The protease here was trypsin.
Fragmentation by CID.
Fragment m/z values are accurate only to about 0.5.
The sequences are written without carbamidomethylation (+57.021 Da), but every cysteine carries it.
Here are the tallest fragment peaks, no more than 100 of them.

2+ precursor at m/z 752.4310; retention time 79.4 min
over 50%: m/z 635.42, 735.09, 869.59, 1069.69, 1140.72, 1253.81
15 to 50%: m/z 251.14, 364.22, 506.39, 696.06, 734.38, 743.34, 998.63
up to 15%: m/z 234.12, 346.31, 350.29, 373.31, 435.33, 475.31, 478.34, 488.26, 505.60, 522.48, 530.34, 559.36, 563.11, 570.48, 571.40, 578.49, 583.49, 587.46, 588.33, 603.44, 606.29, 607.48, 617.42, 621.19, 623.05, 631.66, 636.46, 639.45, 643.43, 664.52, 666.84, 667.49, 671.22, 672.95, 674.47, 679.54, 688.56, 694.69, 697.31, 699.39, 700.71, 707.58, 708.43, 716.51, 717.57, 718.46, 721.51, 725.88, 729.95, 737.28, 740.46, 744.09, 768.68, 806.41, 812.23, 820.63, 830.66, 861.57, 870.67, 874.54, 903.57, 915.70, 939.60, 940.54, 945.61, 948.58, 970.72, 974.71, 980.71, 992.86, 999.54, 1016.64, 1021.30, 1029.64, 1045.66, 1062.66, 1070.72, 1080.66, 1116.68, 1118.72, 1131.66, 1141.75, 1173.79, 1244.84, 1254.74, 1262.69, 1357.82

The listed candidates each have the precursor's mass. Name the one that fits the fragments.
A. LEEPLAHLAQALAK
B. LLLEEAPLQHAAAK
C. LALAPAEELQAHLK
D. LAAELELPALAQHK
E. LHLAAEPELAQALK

E.

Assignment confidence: 99%
Fragment ions: y5+ 530.34, y6+ 643.43, y8+ 869.59, y9+ 998.63, y10+ 1069.69, y11+ 1140.72, y12+ 1253.81, y13++ 696.06, b2+ 251.14, b3+ 364.22, b4+ 435.33, b5+ 506.39, b6+ 635.42, b8+ 861.57, b9+ 974.71, b10+ 1045.66, b11+ 1173.79, b12+ 1244.84, b13+ 1357.82, y9-H2O+ 980.71, b3-H2O+ 346.31, b6-H2O+ 617.42, a5+ 478.34, a6+ 607.48, parent-H2O++ 743.34, b6+ iso1 636.46, y8+ iso1 870.67, y9+ iso1 999.54, y10+ iso1 1070.72, y11+ iso1 1141.75, y12+ iso1 1254.74